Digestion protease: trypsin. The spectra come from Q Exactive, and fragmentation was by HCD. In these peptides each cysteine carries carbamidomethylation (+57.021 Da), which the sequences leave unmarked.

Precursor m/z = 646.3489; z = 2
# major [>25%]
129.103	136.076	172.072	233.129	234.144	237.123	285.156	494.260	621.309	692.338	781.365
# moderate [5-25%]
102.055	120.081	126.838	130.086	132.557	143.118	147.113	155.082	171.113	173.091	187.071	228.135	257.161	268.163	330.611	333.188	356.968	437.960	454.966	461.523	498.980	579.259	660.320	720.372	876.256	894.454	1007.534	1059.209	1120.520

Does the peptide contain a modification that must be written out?
Nope.

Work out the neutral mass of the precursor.
Using (m/z − 1.00728) × 2, the mass is 1290.683 Da.

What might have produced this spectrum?
NGLLITADPYSK
Est. probability: 99%
Alternative assignments: none found

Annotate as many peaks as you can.
129.103 is y1-18; 130.086 is y1-17; 136.076 is Imm-Y; 143.118 is int GL-28; 147.113 is y1; 155.082 is int TA-18; 171.113 is int GL; 172.072 is b2; 173.091 is int TA; 187.071 is int AD; 234.144 is y2; 257.161 is a3; 285.156 is b3; 494.260 is y4; 781.365 is y7; 894.454 is y8; 1007.534 is y9

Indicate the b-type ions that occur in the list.
b2 and b3.

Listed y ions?
y1, y2, y4, y7, y8 and y9.

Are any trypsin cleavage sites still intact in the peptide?
Count: 0.

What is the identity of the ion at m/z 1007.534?
mz=1007.534; ion=y9; description=the last 9 residues (LITADPYSK), charge 1+